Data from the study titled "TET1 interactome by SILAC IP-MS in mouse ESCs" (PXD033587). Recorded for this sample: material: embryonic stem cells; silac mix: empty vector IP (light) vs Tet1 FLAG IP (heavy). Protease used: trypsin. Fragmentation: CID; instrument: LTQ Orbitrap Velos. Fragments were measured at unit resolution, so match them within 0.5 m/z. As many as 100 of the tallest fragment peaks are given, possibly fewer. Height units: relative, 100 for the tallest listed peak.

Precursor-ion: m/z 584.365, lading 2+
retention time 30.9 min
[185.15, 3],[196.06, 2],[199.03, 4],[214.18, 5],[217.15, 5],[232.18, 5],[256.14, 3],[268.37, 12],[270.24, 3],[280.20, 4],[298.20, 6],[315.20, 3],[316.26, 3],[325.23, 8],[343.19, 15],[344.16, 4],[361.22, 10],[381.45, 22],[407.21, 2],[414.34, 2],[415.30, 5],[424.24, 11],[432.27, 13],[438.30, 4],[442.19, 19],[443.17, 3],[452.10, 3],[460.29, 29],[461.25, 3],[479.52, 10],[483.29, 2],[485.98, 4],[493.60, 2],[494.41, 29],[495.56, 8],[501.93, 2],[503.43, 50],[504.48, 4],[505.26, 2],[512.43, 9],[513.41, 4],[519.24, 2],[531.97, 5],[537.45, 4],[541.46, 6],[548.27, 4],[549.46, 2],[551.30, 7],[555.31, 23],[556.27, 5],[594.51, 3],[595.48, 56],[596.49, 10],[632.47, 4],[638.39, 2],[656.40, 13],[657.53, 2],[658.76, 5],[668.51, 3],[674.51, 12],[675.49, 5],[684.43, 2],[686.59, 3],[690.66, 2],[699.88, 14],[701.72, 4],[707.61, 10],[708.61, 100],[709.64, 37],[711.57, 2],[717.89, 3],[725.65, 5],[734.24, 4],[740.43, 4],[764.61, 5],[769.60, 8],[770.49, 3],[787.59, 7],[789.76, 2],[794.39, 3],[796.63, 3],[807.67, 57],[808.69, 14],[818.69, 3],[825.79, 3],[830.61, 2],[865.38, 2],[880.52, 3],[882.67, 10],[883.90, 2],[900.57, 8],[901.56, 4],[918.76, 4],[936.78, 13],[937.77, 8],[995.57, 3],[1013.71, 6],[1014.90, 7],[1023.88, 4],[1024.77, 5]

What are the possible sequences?
SGSEVLTLLLK(+8.01) (very high, 99%)

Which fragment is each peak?
214.18 = b3-H2O, 232.18 = b3, 268.37 = y2, 343.19 = b4-H2O, 361.22 = b4, 381.45 = y3, 432.27 = a5, 442.19 = b5-H2O, 443.17 = b5-H2O M+1, 460.29 = b5, 461.25 = b5 M+1, 494.41 = y4, 495.56 = y4 M+1, 503.43 = y9-H2O^2+, 512.43 = y9^2+, 555.31 = b6-H2O, 556.27 = b6-H2O M+1, 595.48 = y5, 596.49 = y5 M+1, 656.40 = b7-H2O, 657.53 = b7-H2O M+1, 674.51 = b7, 675.49 = b7 M+1, 690.66 = y6-H2O, 708.61 = y6, 709.64 = y6 M+1, 787.59 = b8, 807.67 = y7, 808.69 = y7 M+1, 882.67 = b9-H2O, 900.57 = b9, 901.56 = b9 M+1, 918.76 = y8-H2O, 936.78 = y8, 937.77 = y8 M+1, 995.57 = b10-H2O, 1013.71 = b10